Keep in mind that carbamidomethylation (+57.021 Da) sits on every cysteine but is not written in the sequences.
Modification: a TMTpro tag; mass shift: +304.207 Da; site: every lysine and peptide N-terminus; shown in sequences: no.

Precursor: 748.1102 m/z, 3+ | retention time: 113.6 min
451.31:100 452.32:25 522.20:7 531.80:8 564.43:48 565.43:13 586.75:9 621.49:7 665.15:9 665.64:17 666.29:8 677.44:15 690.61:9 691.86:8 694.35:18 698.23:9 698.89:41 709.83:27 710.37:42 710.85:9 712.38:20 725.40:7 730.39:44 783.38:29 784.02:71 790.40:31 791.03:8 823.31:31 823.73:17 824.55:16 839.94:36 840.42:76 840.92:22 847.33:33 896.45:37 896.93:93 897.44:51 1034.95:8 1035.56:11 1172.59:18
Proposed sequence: IDPWFVDQLFLIK, probability 90%
Elemental formula: C98[13C]14H170N18[15N]4O25; Error: +1.3 ppm; Intensity explained: 41%; Source protein: Carbamoyl phosphate synthase large chain (carB, A0A291Q485); Organism: Streptomyces formicae; Order taken from the database: I1-V6, D7-L9
Marked peaks:
- y1, 451.31
- y1 isotope, 452.32
- b6^2, 531.80
- y2, 564.43
- y2 isotope, 565.43
- y3, 677.44
- b9^2, 710.37
- b10^2, 783.38
- b11^2, 840.42
- b12^2, 896.93

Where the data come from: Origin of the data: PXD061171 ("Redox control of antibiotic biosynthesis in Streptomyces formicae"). The analysed material came from Streptomyces formicae. Conditions of this sample: material: whole-cell biomass; medium: SFM agar; time: 5 days growth. Digest: trypsin. Which instrument and fragmentation? Orbitrap Eclipse and CID. Fragments were measured at unit resolution, so match them within 0.5 m/z.